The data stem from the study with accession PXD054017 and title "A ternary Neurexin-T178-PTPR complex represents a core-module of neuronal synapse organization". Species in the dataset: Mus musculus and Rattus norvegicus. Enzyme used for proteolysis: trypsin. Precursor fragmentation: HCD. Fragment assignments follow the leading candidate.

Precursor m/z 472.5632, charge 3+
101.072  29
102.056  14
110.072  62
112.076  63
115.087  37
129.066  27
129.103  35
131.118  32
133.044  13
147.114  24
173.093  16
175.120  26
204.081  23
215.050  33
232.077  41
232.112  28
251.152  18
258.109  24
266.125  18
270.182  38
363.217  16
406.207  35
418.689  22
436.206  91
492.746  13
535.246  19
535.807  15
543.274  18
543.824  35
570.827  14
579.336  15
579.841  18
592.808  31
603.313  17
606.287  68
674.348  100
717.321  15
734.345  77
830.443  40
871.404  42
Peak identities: 175.120 (y1 +R), 406.207 (y4 +GSS), 535.246 (y5 +E), 606.287 (y6 +A), 734.345 (y7 +Q), 871.404 (y8 +H), 436.206 (y8++), 492.746 (y9++ +L), 543.274 (y10++ +T), 592.808 (y11++ +V), 232.077 (b2 +AC[+57.0215]), 717.321 (y7-NH3), 204.081 (a2), 251.152 (internal LH), 258.109 (internal AEG), 266.125 (internal HQ), 101.072 (immonium Q), 102.056 (immonium E), 110.072 (immonium H), 133.044 (immonium C(cam))
Top candidate: AC[+57.0215]VTLHQAEGSSR
Match probability: 99%
Elemental formula: C56H94N20O21S
Calculated monoisotopic mass: 1414.6623 Da
Precursor error: +3.9 ppm
Matched intensity: 52%
Bond coverage: 9 of 12
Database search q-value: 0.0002